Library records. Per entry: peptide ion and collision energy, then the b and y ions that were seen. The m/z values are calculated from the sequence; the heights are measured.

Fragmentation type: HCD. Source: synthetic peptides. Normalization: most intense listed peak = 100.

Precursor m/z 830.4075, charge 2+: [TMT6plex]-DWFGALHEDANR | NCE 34
-----
- 175.1190 (32) <y1>
- 345.1971 (78) <b1>
- 360.1990 (100) <y3>
- 475.2259 (24) <y4>
- 531.2765 (30) <b2>
- 604.2686 (12) <y5>
- 650.8116 (21) <b9^2>
- 678.3448 (20) <b3>
- 686.3302 (10) <b10^2>
- 735.3663 (16) <b4>
- 741.3275 (21) <y6>
- 743.3516 (8) <b11^2>
- 806.4034 (33) <b5>
- 854.4115 (15) <y7>
- 919.4875 (33) <b6>
- 925.4486 (12) <y8>
- 982.4701 (39) <y9>
- 1056.5464 (17) <b7>
- 1129.5385 (17) <y10>
- 1185.5890 (9) <b8>
- 1300.6160 (36) <b9>
- 1315.6178 (39) <y11>
- 1485.6960 (12) <b11>
-----

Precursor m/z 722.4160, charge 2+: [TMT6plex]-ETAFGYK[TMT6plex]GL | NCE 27
-----
- 359.2128 (67) <b1>
- 460.2605 (26) <b2>
- 531.2976 (34) <b3>
- 546.3813 (22) <y3>
- 628.3580 (100) <b7^2>
- 656.8687 (37) <b8^2>
- 678.3660 (33) <b4>
- 709.4446 (10) <y4>
- 735.3875 (10) <b5>
- 766.4661 (46) <y5>
- 913.5345 (27) <y6>
- 984.5716 (20) <y7>
- 1085.6193 (31) <y8>
-----

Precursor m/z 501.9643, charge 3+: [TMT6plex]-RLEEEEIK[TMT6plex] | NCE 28
-----
- 193.6393 (9) <b1^2>
- 245.1835 (10) <y2^2>
- 250.1813 (5) <b2^2>
- 314.7026 (53) <b3^2>
- 376.2757 (88) <y1>
- 379.2239 (43) <b4^2>
- 443.7452 (88) <b5^2>
- 489.3598 (62) <y2>
- 503.2687 (9) <y6^2>
- 508.2665 (100) <b6^2>
- 564.8085 (24) <b7^2>
- 618.4024 (31) <y3>
- 747.4450 (19) <y4>
- 876.4876 (9) <y5>
-----

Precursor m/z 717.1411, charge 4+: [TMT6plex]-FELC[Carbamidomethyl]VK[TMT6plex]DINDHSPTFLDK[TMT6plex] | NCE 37
-----
- 376.2757 (99) <y1>
- 377.2386 (8) <b1>
- 426.7551 (1) <y5^2>
- 475.2814 (24) <y6^2>
- 491.3027 (79) <y2>
- 506.2812 (20) <b2>
- 518.7974 (2) <y7^2>
- 587.3269 (2) <y8^2>
- 604.3867 (72) <y3>
- 610.6589 (15) <b11^3>
- 618.3647 (18) <b6^2>
- 619.3653 (26) <b3>
- 639.6696 (25) <b12^3>
- 644.8404 (1) <y9^2>
- 672.0204 (5) <b13^3>
- 675.8782 (58) <b7^2>
- 696.3894 (3) <y14^3>
- 705.7030 (2) <b14^3>
- 732.4203 (16) <b8^2>
- 749.7330 (2) <y15^3>
- 751.4551 (55) <y4>
- 779.3959 (8) <b4>
- 789.4417 (19) <b9^2>
- 846.9552 (100) <b10^2>
- 852.5028 (26) <y5>
- 878.4644 (3) <b5>
- 915.4847 (11) <b11^2>
- 949.5556 (55) <y6>
- 959.0007 (7) <b12^2>
- 1036.5876 (10) <y7>
- 1350.7491 (2) <b7>
-----

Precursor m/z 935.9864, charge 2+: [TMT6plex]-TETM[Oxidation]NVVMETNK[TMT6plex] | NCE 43
-----
- 331.2179 (98) <b1>
- 376.2757 (77) <y1>
- 460.2605 (100) <b2>
- 490.3187 (51) <y2>
- 561.3082 (68) <b3>
- 591.3663 (58) <y3>
- 708.3436 (3) <b4>
- 720.4089 (32) <y4>
- 822.3865 (13) <b5>
- 851.4494 (39) <y5>
- 921.4549 (3) <b6>
- 950.5178 (22) <y6>
- 1049.5863 (6) <y7>
- 1163.6292 (3) <y8>
-----

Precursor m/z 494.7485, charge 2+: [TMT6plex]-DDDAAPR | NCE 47
-----
- 175.1190 (36) <y1>
- 272.1717 (27) <y2>
- 343.2088 (5) <y3>
- 345.1971 (8) <b1>
- 414.2459 (58) <y4>
- 460.2241 (21) <b2>
- 529.2729 (17) <y5>
- 575.2510 (100) <b3>
- 644.2998 (12) <y6>
- 646.2881 (40) <b4>
- 717.3253 (11) <b5>
-----

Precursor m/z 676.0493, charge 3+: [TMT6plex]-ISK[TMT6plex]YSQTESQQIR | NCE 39
-----
- 175.1190 (100) <y1>
- 288.2030 (14) <y2>
- 343.2543 (43) <b1>
- 394.2757 (24) <b3^2>
- 416.2616 (10) <y3>
- 430.2863 (14) <b2>
- 475.8074 (19) <b4^2>
- 519.3234 (19) <b5^2>
- 544.3202 (5) <y4>
- 583.3527 (33) <b6^2>
- 631.3522 (38) <y5>
- 633.8765 (19) <b7^2>
- 698.3978 (33) <b8^2>
- 741.9139 (19) <b9^2>
- 760.3948 (14) <y6>
- 805.9431 (14) <b10^2>
- 842.4468 (19) <y12^2>
- 861.4424 (19) <y7>
- 869.9724 (10) <b11^2>
- 926.5145 (14) <b12^2>
- 989.5010 (5) <y8>
- 1076.5331 (14) <y9>
- 1239.5964 (10) <y10>
-----